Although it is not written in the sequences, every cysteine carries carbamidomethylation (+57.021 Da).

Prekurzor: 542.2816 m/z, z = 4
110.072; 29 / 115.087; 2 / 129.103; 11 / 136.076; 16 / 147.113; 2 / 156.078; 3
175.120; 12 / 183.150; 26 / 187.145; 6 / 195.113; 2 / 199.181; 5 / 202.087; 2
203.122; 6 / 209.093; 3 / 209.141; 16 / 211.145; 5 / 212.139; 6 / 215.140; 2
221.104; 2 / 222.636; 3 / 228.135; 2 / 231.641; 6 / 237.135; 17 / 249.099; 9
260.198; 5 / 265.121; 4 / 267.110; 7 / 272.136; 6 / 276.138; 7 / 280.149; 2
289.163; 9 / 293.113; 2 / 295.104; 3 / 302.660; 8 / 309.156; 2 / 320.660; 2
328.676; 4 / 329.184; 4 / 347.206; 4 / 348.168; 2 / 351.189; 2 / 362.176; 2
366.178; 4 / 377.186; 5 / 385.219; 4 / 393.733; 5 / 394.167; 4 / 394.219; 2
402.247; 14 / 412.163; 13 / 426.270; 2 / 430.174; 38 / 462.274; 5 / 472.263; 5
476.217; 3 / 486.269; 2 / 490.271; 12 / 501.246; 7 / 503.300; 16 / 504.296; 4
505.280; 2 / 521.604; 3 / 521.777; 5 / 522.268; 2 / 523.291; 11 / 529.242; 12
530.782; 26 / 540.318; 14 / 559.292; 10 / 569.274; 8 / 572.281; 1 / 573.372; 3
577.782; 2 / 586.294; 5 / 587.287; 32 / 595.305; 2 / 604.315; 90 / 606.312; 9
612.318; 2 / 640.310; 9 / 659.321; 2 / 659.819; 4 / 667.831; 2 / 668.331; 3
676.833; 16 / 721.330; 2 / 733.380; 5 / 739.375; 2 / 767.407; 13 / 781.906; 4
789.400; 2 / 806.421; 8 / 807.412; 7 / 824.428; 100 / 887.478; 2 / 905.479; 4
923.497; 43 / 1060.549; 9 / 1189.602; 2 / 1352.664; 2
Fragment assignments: y1 +R 175.12 | y2 +N 289.16 | y3 +L 402.25 | y4 +T 503.30 | y6 +YT 767.41 | y7 +G 824.43 | y8 +V 923.50 | y9 +H 1060.55 | y9^2 530.78 | y10 +E 1189.60 | y10^2 595.31 | y11 +Y 1352.66 | y11^2 676.83 | y12^2 +I 733.38 | y13^2 +P 781.91 | b2 +KM[Oxidation] 276.14 | b3 +T 377.19 | b4 +I 490.27 | b5 +N 604.32 | b5^2 302.66 | b6^2 +P 351.19 | y2-NH3 272.14 | y3-NH3 385.22 | y4-NH3 486.27 | y7-H2O 806.42 | y8-H2O 905.48 | y9-H2O^2 521.78 | y9-NH3^2 522.27 | y11-H2O^2 667.83 | b2-CH4SO 212.14 | b4-CH4SO 426.27 | b4-H2O 472.26 | b5-CH4SO 540.32 | b5-NH3 587.29 | a4 462.27 | int. PI-CO 183.15 | int. TI-CO 187.15 | int. HV-CO 209.14 | int. PI 211.15 | int. TI 215.14 | int. IN 228.14 | int. HV 237.14 | int. EH-H2O 249.10 | int. YT 265.12 | int. EH 267.11 | int. YE 293.11 | int. TIN 329.18 | int. EHV-H2O 348.17 | int. M[Oxidation]TI 362.18 | int. EHV 366.18 | int. YEH-H2O 412.16 | int. YEH 430.17 | int. M[Oxidation]TIN 476.22 | int. YEHV 529.24 | int. PIYEH 640.31 | int. PIYEHV 739.38 | imm(H) 110.07 | imm(Y) 136.08
Leading candidate: KM[Oxidation]TINPIYEHVGYTTLNR
Match probability: 99%
PTMs: oxidation on M2; Calculated monoisotopic mass: 2165.0939 Da; Cleavages seen: 15 of 17; From protein: N-chimaerin (CHN1, P15882); Measured neutral mass: 2165.097 Da

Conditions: The sample analysed here came from Homo sapiens. These are HCD spectra.